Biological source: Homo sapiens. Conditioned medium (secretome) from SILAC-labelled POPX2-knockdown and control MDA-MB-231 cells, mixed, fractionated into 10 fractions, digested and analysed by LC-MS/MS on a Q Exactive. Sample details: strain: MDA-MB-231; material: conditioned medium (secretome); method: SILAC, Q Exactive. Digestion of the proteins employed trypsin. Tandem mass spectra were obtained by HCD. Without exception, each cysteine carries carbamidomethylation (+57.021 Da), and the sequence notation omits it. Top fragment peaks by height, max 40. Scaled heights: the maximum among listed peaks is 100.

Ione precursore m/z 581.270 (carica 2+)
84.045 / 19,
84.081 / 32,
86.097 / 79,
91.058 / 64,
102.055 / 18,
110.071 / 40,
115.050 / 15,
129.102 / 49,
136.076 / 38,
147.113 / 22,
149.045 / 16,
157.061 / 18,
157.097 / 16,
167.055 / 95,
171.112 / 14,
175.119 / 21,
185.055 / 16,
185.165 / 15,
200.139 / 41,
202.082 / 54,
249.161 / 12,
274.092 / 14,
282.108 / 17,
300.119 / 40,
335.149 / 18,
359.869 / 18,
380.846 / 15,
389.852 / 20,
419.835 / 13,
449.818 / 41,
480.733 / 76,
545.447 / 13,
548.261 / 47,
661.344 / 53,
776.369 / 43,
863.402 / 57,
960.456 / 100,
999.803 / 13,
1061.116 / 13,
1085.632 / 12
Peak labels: y1 = 175.12 | y2 = 335.15 | y4 = 548.26 | y5 = 661.34 | y6 = 776.37 | y7 = 863.40 | y8 = 960.46 | y8²⁺ = 480.73 | b2 = 202.08 | b2-NH3 = 185.06 | b3-NH3 = 282.11 | internal PSD = 300.12 | immonium L/I = 86.10
Assignment: SNPSDINVCR (0.99)
PTMs: only the fixed ones
Theoretical neutral mass: 1160.5244 Da
Explained intensity: 47%
Bond coverage: 7 of 9
Precursor neutral mass: 1160.525 Da